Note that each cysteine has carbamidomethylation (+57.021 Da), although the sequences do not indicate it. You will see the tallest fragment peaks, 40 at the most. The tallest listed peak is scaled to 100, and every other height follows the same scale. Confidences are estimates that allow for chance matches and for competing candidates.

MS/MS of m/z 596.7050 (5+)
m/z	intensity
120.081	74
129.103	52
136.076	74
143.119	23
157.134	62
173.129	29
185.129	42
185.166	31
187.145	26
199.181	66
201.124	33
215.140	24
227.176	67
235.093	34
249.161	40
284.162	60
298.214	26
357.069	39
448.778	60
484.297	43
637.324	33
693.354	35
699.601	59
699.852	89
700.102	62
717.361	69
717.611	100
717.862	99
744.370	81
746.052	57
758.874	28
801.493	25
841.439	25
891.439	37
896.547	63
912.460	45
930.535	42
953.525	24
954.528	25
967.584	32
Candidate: IANEMGKPVITATHMLESMQGNPRPTR
Certainty: tentative
Peak labels:
120.081	74	?
129.103	52	?
136.076	74	?
143.119	23	?
157.134	62	a2
173.129	29	?
185.129	42	b2
185.166	31	?
187.145	26	?
199.181	66	?
201.124	33	?
215.140	24	?
227.176	67	?
235.093	34	?
249.161	40	?
284.162	60	?
298.214	26	?
357.069	39	?
448.778	60	?
484.297	43	?
637.324	33	?
693.354	35	y12++
699.601	59	?
699.852	89	?
700.102	62	?
717.361	69	?
717.611	100	?
717.862	99	?
744.370	81	b7
746.052	57	y20+++
758.874	28	y13++
801.493	25	?
841.439	25	?
891.439	37	?
896.547	63	?
912.460	45	?
930.535	42	?
953.525	24	?
954.528	25	?
967.584	32	?

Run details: Enzyme: trypsin. These are HCD spectra acquired on Orbitrap Fusion Lumos.